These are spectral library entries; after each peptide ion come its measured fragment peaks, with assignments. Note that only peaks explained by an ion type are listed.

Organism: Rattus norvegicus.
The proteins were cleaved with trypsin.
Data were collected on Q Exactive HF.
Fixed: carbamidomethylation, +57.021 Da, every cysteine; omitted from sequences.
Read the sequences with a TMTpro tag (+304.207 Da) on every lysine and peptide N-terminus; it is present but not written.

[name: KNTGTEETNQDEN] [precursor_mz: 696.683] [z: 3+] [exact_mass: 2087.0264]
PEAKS
216.0979 = 4 = int. NT
243.1085 = 6 = int. NQ
244.0927 = 25 = y2-H2O+
245.0768 = 12 = y2-NH3+
262.1033 = 4 = y2+
305.2139 = 4 = whole tag
359.1192 = 4 = y3-H2O+
369.2613 = 6 = b1++
426.2828 = 7 = b2++
737.5168 = 4 = b1+
783.4254 = 6 = b9-H2O++
952.6066 = 11 = b3+
1009.6281 = 21 = b4+
1082.6804 = 9 = a5+
1092.6654 = 16 = b5-H2O+
1110.6750 = 34 = b5+
1211.7216 = 15 = a6+
1221.7065 = 11 = b6-H2O+
1239.7177 = 77 = b6+
1340.7666 = 21 = a7+
1350.7462 = 9 = b7-H2O+
1368.7606 = 100 = b7+
1441.8116 = 13 = a8+
1451.7961 = 30 = b8-H2O+
1469.8077 = 47 = b8+
1565.8397 = 3 = b9-H2O+
1566.8282 = 6 = b9-NH3+
1583.8488 = 37 = b9+
1694.8877 = 4 = b10-NH3+
1711.9073 = 12 = b10+
1809.9113 = 15 = b11-NH3+
1826.9351 = 17 = b11+
$$$$
Probability: 99%

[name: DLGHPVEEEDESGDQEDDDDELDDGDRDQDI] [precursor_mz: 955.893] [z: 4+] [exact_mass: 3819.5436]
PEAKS
110.0710 = 7 = immonium H
231.0608 = 8 = int. DD
244.0924 = 6 = int. DQ
245.0764 = 10 = int. ED
247.1285 = 9 = y2+
260.0872 = 5 = int. SGD
326.1708 = 5 = int. PVE
346.0876 = 6 = int. DDD
420.2408 = 15 = b1+
533.3250 = 5 = b2+
590.3463 = 18 = b3+
646.3155 = 12 = y5+
699.2831 = 10 = int. PVEEED
699.4105 = 26 = a4+
727.4052 = 100 = b4+
818.3632 = 33 = y7+
824.4573 = 8 = b5+
895.5308 = 14 = a6+
923.5261 = 28 = b6+
933.3899 = 31 = y8+
1030.4003 = 19 = y9-H2O+
1048.4166 = 56 = y9+
1052.5684 = 33 = b7+
1161.5016 = 27 = y10+
1181.6108 = 32 = b8+
1282.6580 = 5 = a9+
1290.5442 = 8 = y11+
1310.6541 = 36 = b9+
1405.5707 = 7 = y12+
1407.6705 = 7 = b10-H2O+
1425.6805 = 80 = b10+
1526.7278 = 12 = a11+
1536.7124 = 7 = b11-H2O+
1554.7229 = 72 = b11+
1613.7603 = 5 = a12+
1623.7441 = 22 = b12-H2O+
1641.7542 = 30 = b12+
1680.7655 = 19 = b13-H2O+
1698.7761 = 14 = b13+
1795.7963 = 16 = b14-H2O+
1813.8029 = 65 = b14+
1913.8657 = 5 = a15+
1923.8495 = 7 = b15-H2O+
1941.8627 = 22 = b15+
2052.8872 = 7 = b16-H2O+
2070.9038 = 18 = b16+
2185.9302 = 8 = b17+
2300.9561 = 7 = b18+
2513.0027 = 6 = b20-H2O+
2531.0134 = 9 = b20+
2660.0527 = 7 = b21+
$$$$
Probability: 99%

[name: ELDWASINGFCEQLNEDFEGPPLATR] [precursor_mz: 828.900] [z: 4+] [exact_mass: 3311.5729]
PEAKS
120.0807 = 42 = immonium F
155.0815 = 3 = int. GP
159.0916 = 40 = immonium W
172.0715 = 3 = int. NG
173.1283 = 6 = int. SI-CO
175.1188 = 8 = y1+
201.1232 = 3 = int. SI
228.1342 = 5 = int. IN
244.0927 = 5 = int. NE
276.1666 = 7 = y2+
277.1182 = 4 = int. FE
290.0804 = 8 = int. CE
319.1400 = 5 = int. NGF
347.2037 = 11 = y3+
359.1194 = 4 = int. NED
400.1286 = 3 = int. CEQ-H2O
418.1389 = 12 = int. CEQ
434.2568 = 11 = b1+
460.2874 = 3 = y4+
547.3411 = 12 = b2+
557.3404 = 25 = y5+
637.3632 = 3 = y6-NH3+
654.3934 = 63 = y6+
662.3681 = 93 = b3+
694.3898 = 5 = y7-NH3+
711.4149 = 100 = y7+
820.4521 = 9 = a4+
822.4460 = 6 = y8-H2O+
840.4570 = 44 = y8+
848.4471 = 47 = b4+
919.4846 = 45 = b5+
970.4966 = 4 = y9-NH3+
987.5253 = 21 = y9+
988.5073 = 62 = b6-H2O+
1006.5166 = 41 = b6+
1101.5902 = 11 = b7-H2O+
1102.5508 = 27 = y10+
1119.6008 = 9 = b7+
1213.5850 = 5 = y11-H2O+
1231.5952 = 13 = y11+
1233.6437 = 7 = b8+
1272.6504 = 5 = b9-H2O+
1290.6656 = 19 = b9+
1327.6169 = 6 = y12-H2O+
1345.6389 = 24 = y12+
1437.7321 = 4 = b10+
1458.7227 = 11 = y13+
1569.7585 = 3 = y14-NH3+
1586.7788 = 4 = y14+
$$$$
Probability: 99%

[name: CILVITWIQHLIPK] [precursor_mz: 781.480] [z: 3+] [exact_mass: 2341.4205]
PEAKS
110.0712 = 31 = immonium H
159.0916 = 27 = immonium W
242.1500 = 5 = int. IQ
305.2145 = 18 = whole tag
451.3199 = 81 = y1+
465.2451 = 6 = b1+
548.3743 = 100 = y2+
578.3299 = 5 = b2+
661.4583 = 19 = y3+
691.4135 = 19 = b3+
774.5408 = 12 = y4+
790.4825 = 30 = b4+
903.5667 = 22 = b5+
911.6011 = 5 = y5+
986.6046 = 15 = b6-H2O+
1004.6145 = 29 = b6+
1172.6823 = 13 = b7-H2O+
1303.7769 = 8 = b8+
1431.8385 = 11 = b9+
1568.8914 = 14 = b10+
1681.9789 = 11 = b11+
$$$$
Probability: 99%